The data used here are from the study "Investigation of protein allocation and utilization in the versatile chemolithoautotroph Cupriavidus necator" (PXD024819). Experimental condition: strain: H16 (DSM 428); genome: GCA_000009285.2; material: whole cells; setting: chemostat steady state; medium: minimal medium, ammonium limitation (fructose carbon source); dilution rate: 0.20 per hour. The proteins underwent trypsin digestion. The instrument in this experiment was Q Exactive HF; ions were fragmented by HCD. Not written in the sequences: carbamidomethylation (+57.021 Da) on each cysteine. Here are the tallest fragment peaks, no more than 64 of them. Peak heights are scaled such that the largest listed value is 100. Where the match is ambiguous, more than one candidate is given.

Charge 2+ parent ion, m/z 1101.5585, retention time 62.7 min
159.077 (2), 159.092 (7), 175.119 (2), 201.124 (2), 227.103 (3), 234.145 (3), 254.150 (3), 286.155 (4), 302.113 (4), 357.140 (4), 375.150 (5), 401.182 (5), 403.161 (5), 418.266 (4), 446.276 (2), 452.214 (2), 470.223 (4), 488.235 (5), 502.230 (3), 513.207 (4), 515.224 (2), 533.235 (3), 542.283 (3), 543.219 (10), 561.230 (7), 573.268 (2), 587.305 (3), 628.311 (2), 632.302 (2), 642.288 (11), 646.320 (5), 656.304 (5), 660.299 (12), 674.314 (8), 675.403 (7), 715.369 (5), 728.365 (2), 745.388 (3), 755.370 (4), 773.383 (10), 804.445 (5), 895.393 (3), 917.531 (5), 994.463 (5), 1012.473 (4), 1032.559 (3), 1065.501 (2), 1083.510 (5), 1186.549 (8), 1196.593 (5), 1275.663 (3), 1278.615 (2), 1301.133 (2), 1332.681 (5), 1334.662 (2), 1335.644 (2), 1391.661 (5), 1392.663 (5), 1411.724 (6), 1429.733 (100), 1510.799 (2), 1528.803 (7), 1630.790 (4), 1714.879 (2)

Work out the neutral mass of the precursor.
Take the m/z, subtract 1.00728, multiply what remains by 2, and you get 2201.102 Da.

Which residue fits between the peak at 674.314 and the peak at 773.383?
The gap comes to 99.069. The residue that fits is valine (V), residue mass 99.068.

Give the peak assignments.
234.145 [y2 +SK]; 418.266 [y4 +AL]; 675.403 [y7 +GTV]; 804.445 [y8 +E]; 917.531 [y9 +I]; 1032.559 [y10 +D]; 1275.663 [y12 +GW]; 1332.681 [y13 +G]; 1429.733 [y14 +P]; 715.369 [y14^2]; 1528.803 [y15 +V]; 1714.879 [y16 +W]; 201.124 [b2 +IS]; 488.235 [b5 +ATD]; 674.314 [b6 +W]; 773.383 [b7 +V]; 1411.724 [y14-H2O]; 1510.799 [y15-H2O]; 254.150 [b3-H2O]; 470.223 [b5-H2O]; 656.304 [b6-H2O]; 755.370 [b7-H2O]; 646.320 [a6]; 745.388 [a7]; 159.077 [SA internal]; 286.155 [WV internal]; 302.113 [DW internal]; 375.150 [SATD internal]; 401.182 [DWV internal]; 403.161 [TDW internal]; 502.230 [TDWV internal]; 513.207 [PGGWD internal]; 159.092 [imm W]

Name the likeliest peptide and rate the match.
ISATDWVPGGWDIEGTVALSK
Reliability: high
Competing matches: none

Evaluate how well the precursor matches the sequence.
A theoretical m/z of 1101.5575 puts the error at +0.9 ppm.

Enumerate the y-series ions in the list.
y2, y4, y7, y8, y9, y10, y12, y13, y14, y15 and y16.

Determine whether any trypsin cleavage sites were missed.
There are none.